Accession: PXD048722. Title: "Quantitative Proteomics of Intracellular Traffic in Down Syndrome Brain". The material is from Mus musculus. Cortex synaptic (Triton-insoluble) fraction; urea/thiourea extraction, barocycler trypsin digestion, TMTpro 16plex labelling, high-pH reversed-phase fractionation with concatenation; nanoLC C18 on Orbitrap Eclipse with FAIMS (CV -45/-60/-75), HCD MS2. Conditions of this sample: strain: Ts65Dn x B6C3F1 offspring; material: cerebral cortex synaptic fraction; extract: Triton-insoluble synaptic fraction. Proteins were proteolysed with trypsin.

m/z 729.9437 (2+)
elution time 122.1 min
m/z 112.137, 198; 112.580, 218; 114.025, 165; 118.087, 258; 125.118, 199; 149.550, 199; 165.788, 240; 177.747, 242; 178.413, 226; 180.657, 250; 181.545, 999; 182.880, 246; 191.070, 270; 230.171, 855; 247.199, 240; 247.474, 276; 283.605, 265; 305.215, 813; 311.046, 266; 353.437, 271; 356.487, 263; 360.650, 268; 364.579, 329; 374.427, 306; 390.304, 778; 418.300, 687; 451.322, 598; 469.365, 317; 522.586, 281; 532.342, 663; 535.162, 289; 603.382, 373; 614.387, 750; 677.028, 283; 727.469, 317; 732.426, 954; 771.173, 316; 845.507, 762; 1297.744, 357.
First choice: [TMTpro]-LNAELYK[TMTpro] (near certain)
Explained intensity: 43% | Backbone bonds with an ion: 6 of 6 | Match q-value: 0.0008 | Protein match: Coiled-coil-helix-coiled-coil-helix domain containing 6 (Chchd6, E9Q4M4) | Location: 175-181
Annotated peaks:
m/z 112.137, 198 "n/a"; 112.580, 218 "n/a"; 114.025, 165 "n/a"; 118.087, 258 "n/a"; 125.118, 199 "n/a"; 149.550, 199 "n/a"; 165.788, 240 "n/a"; 177.747, 242 "n/a"; 178.413, 226 "n/a"; 180.657, 250 "n/a"; 181.545, 999 "n/a"; 182.880, 246 "n/a"; 191.070, 270 "n/a"; 230.171, 855 "n/a"; 247.199, 240 "n/a"; 247.474, 276 "n/a"; 283.605, 265 "n/a"; 305.215, 813 "cleaved tag"; 311.046, 266 "n/a"; 353.437, 271 "n/a"; 356.487, 263 "n/a"; 360.650, 268 "n/a"; 364.579, 329 "n/a"; 374.427, 306 "n/a"; 390.304, 778 "a1"; 418.300, 687 "b1"; 451.322, 598 "y1"; 469.365, 317 "n/a"; 522.586, 281 "n/a"; 532.342, 663 "b2"; 535.162, 289 "n/a"; 603.382, 373 "b3"; 614.387, 750 "y2"; 677.028, 283 "n/a"; 727.469, 317 "y3"; 732.426, 954 "b4"; 771.173, 316 "n/a"; 845.507, 762 "b5"; 1297.744, 357 "n/a".